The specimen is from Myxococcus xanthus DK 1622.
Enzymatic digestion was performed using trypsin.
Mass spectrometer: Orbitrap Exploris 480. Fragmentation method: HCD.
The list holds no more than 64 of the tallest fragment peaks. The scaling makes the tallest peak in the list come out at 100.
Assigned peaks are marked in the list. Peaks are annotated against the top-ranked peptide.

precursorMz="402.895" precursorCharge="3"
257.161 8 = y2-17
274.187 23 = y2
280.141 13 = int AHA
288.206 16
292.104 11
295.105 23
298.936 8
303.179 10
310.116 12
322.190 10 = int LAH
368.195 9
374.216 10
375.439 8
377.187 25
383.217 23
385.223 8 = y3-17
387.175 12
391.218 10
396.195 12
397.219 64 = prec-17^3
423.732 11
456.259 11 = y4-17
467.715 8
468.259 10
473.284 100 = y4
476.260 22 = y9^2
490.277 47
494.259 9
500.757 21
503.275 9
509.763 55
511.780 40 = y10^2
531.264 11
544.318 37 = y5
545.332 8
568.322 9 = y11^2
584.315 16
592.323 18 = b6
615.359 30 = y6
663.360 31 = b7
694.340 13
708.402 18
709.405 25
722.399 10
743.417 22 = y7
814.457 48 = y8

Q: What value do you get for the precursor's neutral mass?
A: 1205.663 Da. Working: subtract the proton mass 1.00728 from the m/z, then multiply by 3.

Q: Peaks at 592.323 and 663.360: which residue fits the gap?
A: Gap 71.037: alanine (A), residue mass 71.037.

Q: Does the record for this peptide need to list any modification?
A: The answer is no.

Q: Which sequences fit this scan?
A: ALAHAQAAAQVR, probability 0.99

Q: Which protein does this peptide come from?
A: Serine/threonine kinase family protein (MXAN_0117, Q1DG23), residues 757 to 768.

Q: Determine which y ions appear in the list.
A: y2, y4, y5, y6, y7, y8, y9, y10 and y11.